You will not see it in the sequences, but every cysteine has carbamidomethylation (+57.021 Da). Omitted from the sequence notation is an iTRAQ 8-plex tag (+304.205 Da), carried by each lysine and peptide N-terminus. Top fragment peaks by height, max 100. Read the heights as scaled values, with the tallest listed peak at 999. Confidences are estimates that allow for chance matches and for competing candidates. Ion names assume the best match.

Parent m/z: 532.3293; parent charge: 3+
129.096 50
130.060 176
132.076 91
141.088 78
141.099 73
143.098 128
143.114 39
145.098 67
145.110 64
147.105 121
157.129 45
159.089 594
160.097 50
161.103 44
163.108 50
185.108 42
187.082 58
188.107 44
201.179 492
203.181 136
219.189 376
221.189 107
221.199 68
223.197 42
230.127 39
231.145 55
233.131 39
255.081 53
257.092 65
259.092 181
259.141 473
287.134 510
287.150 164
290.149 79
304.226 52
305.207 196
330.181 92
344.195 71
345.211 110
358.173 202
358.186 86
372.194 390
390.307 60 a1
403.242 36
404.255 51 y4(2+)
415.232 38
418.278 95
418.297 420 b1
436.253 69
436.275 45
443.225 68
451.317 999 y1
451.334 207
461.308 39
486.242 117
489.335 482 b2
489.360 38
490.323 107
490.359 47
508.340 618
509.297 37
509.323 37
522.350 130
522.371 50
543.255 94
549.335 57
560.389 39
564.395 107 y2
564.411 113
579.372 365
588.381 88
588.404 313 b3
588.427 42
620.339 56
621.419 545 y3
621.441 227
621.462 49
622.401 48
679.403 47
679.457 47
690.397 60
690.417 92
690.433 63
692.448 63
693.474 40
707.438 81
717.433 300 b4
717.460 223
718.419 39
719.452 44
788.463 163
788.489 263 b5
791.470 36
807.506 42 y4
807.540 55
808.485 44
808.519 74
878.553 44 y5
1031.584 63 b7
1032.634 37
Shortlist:
1. LAVEAWGLK [confident]
Elemental formula: C61[13C]14H123N17[15N]2O18; Matched intensity: 27%; Backbone bonds with an ion: 8 of 8; From protein: Aminotransferase class V domain-containing protein (Ahy_A07g031456, A0A445C415); Organism: Arachis hypogaea; Measured neutral mass: 1593.966 Da; Residues the ladder does not order: none

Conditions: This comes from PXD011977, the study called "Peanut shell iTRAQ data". organism=Arachis hypogaea. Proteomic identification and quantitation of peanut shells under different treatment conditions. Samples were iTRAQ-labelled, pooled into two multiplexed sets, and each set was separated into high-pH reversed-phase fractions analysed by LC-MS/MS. Digestion protease: trypsin. Which instrument? TripleTOF 5600.